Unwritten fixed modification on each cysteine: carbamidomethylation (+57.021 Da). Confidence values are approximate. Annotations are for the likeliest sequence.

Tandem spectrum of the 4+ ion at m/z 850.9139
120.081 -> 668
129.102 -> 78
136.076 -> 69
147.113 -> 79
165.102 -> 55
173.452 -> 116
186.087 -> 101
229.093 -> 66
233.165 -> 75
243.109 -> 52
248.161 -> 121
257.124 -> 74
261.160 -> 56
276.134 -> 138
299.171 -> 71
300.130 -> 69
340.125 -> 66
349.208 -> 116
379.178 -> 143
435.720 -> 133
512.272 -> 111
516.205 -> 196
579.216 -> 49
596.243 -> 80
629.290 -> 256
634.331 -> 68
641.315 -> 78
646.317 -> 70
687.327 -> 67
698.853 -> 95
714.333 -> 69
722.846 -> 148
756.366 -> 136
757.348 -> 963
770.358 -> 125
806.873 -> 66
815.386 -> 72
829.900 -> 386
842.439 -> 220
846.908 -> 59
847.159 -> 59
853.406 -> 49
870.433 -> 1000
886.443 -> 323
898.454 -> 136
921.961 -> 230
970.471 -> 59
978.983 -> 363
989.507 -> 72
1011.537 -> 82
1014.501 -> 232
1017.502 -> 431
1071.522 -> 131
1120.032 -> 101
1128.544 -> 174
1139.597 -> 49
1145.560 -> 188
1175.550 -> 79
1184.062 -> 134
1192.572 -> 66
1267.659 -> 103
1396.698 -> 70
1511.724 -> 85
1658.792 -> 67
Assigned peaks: y1 +K at 147.113, y2 +T at 248.161, y3 +T at 349.208, y4 +Y at 512.272, y5 +E at 641.315, y6 +E at 770.358, y7 +K at 898.454, y8 +L at 1011.537, y9 +Q at 1139.597, y11 +GA at 1267.659, y11²⁺ at 634.331, y12 +E at 1396.698, y12²⁺ at 698.853, y13 +D at 1511.724, y13²⁺ at 756.366, y14 +F at 1658.792, y14²⁺ at 829.900, y15²⁺ +L at 886.443, y16²⁺ +A at 921.961, y17²⁺ +N at 978.983, y18²⁺ +A at 1014.501, y19²⁺ +N at 1071.522, y20²⁺ +N at 1128.544, y21²⁺ +Q at 1192.572, b4 at 516.205, b5 +L at 629.290, b6 +Q at 757.348, b6²⁺ at 379.178, b7 +L at 870.433, b7²⁺ at 435.720, b8 +F at 1017.502, b9 +Q at 1145.560, b11²⁺ +NN at 687.327, b12²⁺ +A at 722.846, b14²⁺ +NA at 815.386, y1-H2O at 129.102, y17-NH3²⁺ at 970.471, y20-NH3²⁺ at 1120.032, y21-NH3²⁺ at 1184.062, b7-NH3 at 853.406, b12-NH3²⁺ at 714.333, b14-NH3²⁺ at 806.873, a7 at 842.439, a8 at 989.507, NA internal at 186.087, NN internal at 229.093, LF-CO internal at 233.165, QN internal at 243.109, ANA internal at 257.124, LF internal at 261.160, FQ internal at 276.134, NAL internal at 299.171, NNA internal at 300.130, immonium F at 120.081, immonium Y at 136.076
Best hit: DREDLQLFQNNANALFDEGAQLKEEYTTK
Probability: 0.99
Modified residues: none; Elemental formula: C147H226N40O53; Theoretical neutral mass: 3399.6219 Da; Share of listed intensity explained: 94%; Bonds covered: 24 of 28; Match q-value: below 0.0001; Taxon: Sulfurospirillum multivorans; Neutral mass: 3399.626 Da; Order not fixed by the main ion series: D1-D4, G19-A20

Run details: Species in the dataset: Sulfurospirillum multivorans and Sulfurospirillum cavolei NBRC 109482. Cleavage enzyme: trypsin. Run on Orbitrap Fusion, fragmented with HCD.